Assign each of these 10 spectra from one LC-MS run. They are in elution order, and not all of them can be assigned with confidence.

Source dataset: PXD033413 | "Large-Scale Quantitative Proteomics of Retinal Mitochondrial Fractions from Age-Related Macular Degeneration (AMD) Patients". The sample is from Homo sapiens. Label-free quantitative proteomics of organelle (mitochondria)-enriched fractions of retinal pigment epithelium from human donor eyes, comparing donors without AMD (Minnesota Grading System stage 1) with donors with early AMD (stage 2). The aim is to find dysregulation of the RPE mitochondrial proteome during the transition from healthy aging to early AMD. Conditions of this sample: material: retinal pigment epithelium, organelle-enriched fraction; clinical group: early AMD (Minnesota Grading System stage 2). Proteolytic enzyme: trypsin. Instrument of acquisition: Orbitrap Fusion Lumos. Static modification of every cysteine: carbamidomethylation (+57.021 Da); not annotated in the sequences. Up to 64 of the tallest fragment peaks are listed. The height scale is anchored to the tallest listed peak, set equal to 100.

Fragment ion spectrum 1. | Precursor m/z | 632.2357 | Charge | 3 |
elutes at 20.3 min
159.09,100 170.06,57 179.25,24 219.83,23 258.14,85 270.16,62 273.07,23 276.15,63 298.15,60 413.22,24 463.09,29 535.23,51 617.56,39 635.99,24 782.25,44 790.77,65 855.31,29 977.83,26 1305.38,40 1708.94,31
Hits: {"WKCDGDHDCADGSDEK": "60%"}
Marked peaks: 159.09 imm(W), 258.14 y2-H2O, 790.77 y14²⁺, 276.15 y2, 298.15 b2-NH3, 535.23 y5, 782.25 y14-NH3²⁺

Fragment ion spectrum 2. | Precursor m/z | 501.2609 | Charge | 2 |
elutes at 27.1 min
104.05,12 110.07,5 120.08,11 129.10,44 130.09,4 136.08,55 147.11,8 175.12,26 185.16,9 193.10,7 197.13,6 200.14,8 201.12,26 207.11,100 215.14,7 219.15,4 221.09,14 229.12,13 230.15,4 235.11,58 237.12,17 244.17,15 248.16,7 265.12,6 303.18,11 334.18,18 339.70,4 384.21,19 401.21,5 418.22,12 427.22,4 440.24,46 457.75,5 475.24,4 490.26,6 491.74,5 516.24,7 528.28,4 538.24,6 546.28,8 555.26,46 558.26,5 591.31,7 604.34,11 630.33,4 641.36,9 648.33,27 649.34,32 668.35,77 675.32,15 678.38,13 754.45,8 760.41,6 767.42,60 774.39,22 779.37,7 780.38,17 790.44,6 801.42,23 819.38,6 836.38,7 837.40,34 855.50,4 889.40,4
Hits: {"SFVIDHQR": "99%"}
Marked peaks: 207.11 a2, 668.35 y5, 767.42 y6, 235.11 b2, 555.26 y4, 440.24 y3, 201.12 internal-ID-CO, 175.12 y1, 384.21 y6²⁺, 334.18 b3, 229.12 internal-ID, 303.18 y2, 120.08 imm(F), 538.24 y4-NH3, 457.75 y7²⁺, 110.07 imm(H)
Looks chimeric with: YGMGTSVER/2 at m/z 500.23, with 221.09 b2, 490.26 y4, 591.31 y5, 648.33 y6, 779.37 y7

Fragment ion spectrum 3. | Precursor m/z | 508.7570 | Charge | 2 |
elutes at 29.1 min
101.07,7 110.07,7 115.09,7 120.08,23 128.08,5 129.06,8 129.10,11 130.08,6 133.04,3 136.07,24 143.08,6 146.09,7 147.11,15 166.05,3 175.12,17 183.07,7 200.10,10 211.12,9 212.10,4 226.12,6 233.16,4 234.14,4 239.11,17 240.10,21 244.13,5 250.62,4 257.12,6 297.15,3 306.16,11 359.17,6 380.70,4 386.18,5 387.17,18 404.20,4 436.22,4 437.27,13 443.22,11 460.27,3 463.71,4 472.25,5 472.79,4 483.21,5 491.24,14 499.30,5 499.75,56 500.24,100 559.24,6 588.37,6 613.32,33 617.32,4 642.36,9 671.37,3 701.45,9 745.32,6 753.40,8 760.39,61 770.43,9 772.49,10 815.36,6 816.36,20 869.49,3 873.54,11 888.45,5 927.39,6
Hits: {"QQFLGHMR": "99%"}
Marked peaks: 500.24 y4, 760.39 y6, 499.75 p-H2O²⁺, 613.32 y5, 120.08 imm(F), 240.10 b2-NH3, 387.17 b3-NH3, 175.12 y1, 239.11 b2-H2O, 443.22 y3, 306.16 y2, 101.07 a1, 110.07 imm(H), 257.12 b2, 483.21 y4-NH3, 386.18 b3-H2O, 888.45 y7, 436.22 y7-NH3²⁺, 380.70 y6²⁺, 404.20 b3, 250.62 y4²⁺
Looks chimeric with: AATALKDVVK/2 at m/z 508.31, with 143.08 b2, 147.11 y1, 244.13 b3, 460.27 y4, 588.37 y5, 671.37 b7, 701.45 y6, 772.49 y7, 873.54 y8

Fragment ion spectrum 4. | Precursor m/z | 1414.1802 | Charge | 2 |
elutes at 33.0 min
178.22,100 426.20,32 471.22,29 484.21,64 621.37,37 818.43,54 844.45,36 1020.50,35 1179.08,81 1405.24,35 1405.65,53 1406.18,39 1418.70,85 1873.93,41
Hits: {"AGDNIPEEQPVASTPTTVSDGENKKDK": "60%"}
Marked peaks: 1418.70 y13, 1179.08 y22²⁺, 818.43 y7, 1405.65 p-NH3²⁺, 1873.93 y18, 1020.50 y9, 471.22 b5

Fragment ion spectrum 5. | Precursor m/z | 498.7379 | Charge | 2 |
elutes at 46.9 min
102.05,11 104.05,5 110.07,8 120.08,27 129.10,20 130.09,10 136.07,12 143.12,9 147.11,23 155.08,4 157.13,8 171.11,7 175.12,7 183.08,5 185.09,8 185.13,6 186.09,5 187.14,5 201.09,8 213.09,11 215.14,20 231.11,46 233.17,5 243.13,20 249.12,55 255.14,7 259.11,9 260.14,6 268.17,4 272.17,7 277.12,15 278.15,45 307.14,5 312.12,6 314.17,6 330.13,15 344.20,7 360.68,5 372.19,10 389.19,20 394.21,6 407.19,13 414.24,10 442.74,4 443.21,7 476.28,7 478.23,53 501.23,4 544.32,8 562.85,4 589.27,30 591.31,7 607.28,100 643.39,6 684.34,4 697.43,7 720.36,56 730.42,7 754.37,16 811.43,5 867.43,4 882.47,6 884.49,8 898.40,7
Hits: {"EFIEAEMK": "99%"}
Marked peaks: 607.28 y5, 720.36 y6, 249.12 a2, 478.23 y4, 278.15 y2, 589.27 y5-H2O, 120.08 imm(F), 147.11 y1, 243.13 internal-IE, 389.19 y3-H2O, 129.10 y1-H2O, 215.14 internal-IE-CO, 330.13 internal-EAE, 277.12 b2, 407.19 y3, 102.05 a1, 372.19 b3-H2O, 130.09 y1-NH3, 259.11 b2-H2O, 201.09 internal-EA, 443.21 internal-IEAE, 312.12 internal-EAE-H2O, 314.17 internal-IEA, 260.14 y2-H2O, 360.68 y6²⁺, 183.08 internal-EA-H2O, 104.05 imm(M), 867.43 y7, 501.23 b4-H2O

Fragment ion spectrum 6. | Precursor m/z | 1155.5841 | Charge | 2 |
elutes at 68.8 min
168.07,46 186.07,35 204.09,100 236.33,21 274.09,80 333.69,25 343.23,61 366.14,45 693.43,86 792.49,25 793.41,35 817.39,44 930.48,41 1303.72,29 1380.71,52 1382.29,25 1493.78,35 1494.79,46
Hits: {"KESEETIIQTDEDVPGPVPVK": "90%"}
Marked peaks: 693.43 y7, 343.23 y3, 1380.71 y13, 1494.79 y14 13C, 817.39 b7, 930.48 b8, 1493.78 y14, 792.49 y8

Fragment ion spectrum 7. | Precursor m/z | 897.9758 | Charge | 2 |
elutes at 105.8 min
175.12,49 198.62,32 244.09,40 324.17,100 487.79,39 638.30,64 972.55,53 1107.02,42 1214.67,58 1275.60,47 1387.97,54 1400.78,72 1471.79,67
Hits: {"SVHAWEISDQLLQIR": "90%"}
Marked peaks: 324.17 b3, 1400.78 y11, 1471.79 y12, 1214.67 y10, 972.55 y8, 175.12 y1, 244.09 internal-DQ

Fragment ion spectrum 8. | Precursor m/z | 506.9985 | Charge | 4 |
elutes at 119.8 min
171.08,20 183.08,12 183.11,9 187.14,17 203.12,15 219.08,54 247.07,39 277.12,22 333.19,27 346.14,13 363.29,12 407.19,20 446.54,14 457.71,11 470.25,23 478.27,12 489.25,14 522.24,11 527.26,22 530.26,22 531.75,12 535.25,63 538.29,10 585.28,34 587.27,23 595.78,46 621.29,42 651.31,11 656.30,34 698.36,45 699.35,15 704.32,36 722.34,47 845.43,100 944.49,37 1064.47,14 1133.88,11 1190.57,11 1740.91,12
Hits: {"KYDVDTLDMVFLDHWK": "99%"}
Marked peaks: 845.43 y6, 219.08 internal-DM-CO, 722.34 b6, 595.78 y9²⁺, 698.36 y5, 621.29 b5, 247.07 internal-DM, 944.49 y7, 704.32 b6-H2O, 585.28 y4, 333.19 y2, 587.27 y9-NH3²⁺, 470.25 y3, 407.19 b3, 1064.47 b9-NH3, 346.14 internal-DMV, 1190.57 y9

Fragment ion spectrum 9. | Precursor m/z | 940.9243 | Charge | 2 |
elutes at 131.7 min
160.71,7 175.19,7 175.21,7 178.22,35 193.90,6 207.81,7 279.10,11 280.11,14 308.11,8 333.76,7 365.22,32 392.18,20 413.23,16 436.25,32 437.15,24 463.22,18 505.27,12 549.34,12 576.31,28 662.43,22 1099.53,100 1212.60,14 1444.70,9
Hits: {"CFEMTIPQFQNFYR": "90%"}
Marked peaks: 1099.53 y8, 437.15 b3, 1212.60 y9, 280.11 a2, 1444.70 y11, 308.11 b2

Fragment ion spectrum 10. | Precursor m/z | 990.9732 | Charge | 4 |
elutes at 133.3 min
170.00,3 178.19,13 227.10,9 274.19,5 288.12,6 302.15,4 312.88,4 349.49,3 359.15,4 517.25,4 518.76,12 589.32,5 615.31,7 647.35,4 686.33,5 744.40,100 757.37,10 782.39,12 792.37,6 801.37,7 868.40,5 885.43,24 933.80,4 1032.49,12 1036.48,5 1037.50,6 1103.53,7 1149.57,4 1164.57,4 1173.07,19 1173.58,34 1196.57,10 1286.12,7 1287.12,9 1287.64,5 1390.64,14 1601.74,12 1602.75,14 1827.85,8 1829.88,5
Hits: {"KEIEDAAQFATADPEPPLEELGYHIYSSDPPFEVR": "90%"}
Marked peaks: 744.40 y6, 1173.58 y20²⁺ 13C, 885.43 b8, 1173.07 y20²⁺, 1390.64 b13, 1602.75 y28²⁺, 1032.49 b9, 782.39 y20³⁺, 1196.57 y10, 757.37 b7, 227.10 internal-PE, 1286.12 y22²⁺, 1103.53 b10, 615.31 b5, 288.12 internal-TAD, 686.33 b6, 274.19 y2, 868.40 b8-NH3, 1164.57 y20-NH3²⁺, 517.25 y9²⁺, 359.15 internal-ATAD, 647.35 y5